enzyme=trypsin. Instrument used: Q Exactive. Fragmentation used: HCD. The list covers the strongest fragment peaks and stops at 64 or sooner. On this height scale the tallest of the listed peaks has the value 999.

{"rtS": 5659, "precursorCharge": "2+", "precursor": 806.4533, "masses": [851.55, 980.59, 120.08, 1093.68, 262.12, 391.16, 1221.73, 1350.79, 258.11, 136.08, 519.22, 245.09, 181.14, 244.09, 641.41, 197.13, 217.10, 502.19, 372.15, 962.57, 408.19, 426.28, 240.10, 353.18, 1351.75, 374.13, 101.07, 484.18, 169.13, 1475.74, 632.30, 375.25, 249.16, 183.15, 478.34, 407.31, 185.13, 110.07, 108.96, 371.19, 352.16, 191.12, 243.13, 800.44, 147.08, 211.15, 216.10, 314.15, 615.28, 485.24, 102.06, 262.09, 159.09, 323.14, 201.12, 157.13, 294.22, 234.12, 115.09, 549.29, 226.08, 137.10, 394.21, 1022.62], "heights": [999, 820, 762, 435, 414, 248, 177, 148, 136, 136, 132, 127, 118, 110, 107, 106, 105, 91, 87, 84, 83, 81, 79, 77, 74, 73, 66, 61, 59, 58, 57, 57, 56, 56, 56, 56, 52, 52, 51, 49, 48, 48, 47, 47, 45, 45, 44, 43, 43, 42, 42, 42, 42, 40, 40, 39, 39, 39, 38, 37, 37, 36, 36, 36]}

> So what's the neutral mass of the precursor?
1610.892 Da, calculated as (m/z − 1.00728) × 2.

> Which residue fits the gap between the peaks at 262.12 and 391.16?
Delta = 129.04; match: glutamate (E) (residue mass 129.04).

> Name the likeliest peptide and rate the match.
FNEQIEPIYALLR[+6.0201]
Estimated probability: 90%

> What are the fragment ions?
851.55 → y7+
980.59 → y8+
120.08 → immonium F
1093.68 → y9+
262.12 → b2+
391.16 → b3+
1221.73 → y10+
1350.79 → y11+
258.11 → int EQ
136.08 → immonium Y
519.22 → b4+
245.09 → b2-NH3+
181.14 → y1+
244.09 → int NE
641.41 → y5+
502.19 → b4-NH3+
372.15 → int NEQ
426.28 → y7++
240.10 → int EQ-H2O
353.18 → int EQI-H2O
374.13 → b3-NH3+
101.07 → immonium Q
632.30 → b5+
183.15 → int PI-CO
478.34 → y4+
407.31 → y3+
185.13 → int AL
371.19 → int EQI
243.13 → int IE
211.15 → int PI
216.10 → int NE-CO
615.28 → b5-NH3+
485.24 → int NEQI
102.06 → immonium E
157.13 → int AL-CO
294.22 → y2+
234.12 → a2+
226.08 → int NE-H2O

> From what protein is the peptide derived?
General transcription factor IIE subunit 1 (GTF2E1, P29083), residues 180 to 192.

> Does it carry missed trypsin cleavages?
No missed cleavages.